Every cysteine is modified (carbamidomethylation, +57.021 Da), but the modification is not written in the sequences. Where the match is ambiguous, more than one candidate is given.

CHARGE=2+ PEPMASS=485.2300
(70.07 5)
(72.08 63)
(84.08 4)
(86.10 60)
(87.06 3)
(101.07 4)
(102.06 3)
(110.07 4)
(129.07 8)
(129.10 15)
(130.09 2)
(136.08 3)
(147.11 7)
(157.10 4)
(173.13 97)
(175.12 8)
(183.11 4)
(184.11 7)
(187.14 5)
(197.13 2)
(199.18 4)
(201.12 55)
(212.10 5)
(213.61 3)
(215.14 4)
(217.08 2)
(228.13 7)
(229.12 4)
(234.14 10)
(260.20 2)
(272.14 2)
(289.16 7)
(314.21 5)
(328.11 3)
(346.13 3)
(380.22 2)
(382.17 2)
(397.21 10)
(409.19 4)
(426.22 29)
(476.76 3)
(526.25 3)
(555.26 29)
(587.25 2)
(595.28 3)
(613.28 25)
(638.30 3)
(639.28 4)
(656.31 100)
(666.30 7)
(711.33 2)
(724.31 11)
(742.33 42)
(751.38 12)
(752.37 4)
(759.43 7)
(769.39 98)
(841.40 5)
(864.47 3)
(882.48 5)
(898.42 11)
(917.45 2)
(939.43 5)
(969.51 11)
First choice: AGVESEYSK
Match probability: 99%
Calculated mass: 968.4451 Da | Intensity explained: 28% | Bonds covered: 8 of 8 | Protein: V-type proton ATPase subunit E (atpE, A0A2K5ANP8) | Residues: 44-52
Explained peaks:
m/z 72.08: imm(V)
m/z 84.08: imm(K-17)
m/z 101.07: a2
m/z 102.06: imm(E)
m/z 129.07: b2
m/z 129.10: y1-18
m/z 130.09: y1-17
m/z 136.08: imm(Y)
m/z 147.11: y1
m/z 228.13: b3
m/z 234.14: y2
m/z 328.11: internal ESE-18
m/z 346.13: internal ESE
m/z 397.21: y3
m/z 526.25: y4
m/z 595.28: y5-18
m/z 613.28: y5
m/z 724.31: y6-18
m/z 742.33: y6
m/z 841.40: y7
m/z 898.42: y8

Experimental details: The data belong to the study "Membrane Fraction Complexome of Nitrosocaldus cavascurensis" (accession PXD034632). Sample species: Candidatus Nitrosocaldus cavascurensis. Recorded for this sample: material: cell membrane fraction; medium: freshwater medium with 1 mM ammonium chloride and 1 mM pyruvate; setting: bioreactor batch culture at 68 °C, pH 7.0; extract: n-dodecyl-beta-D-maltoside solubilized membrane proteins, blue-native PAGE gel bands. The sample was digested using trypsin. Measurements were performed with Q Exactive HF as the instrument. Charge deconvolution was applied to those fragments whose charge was readable.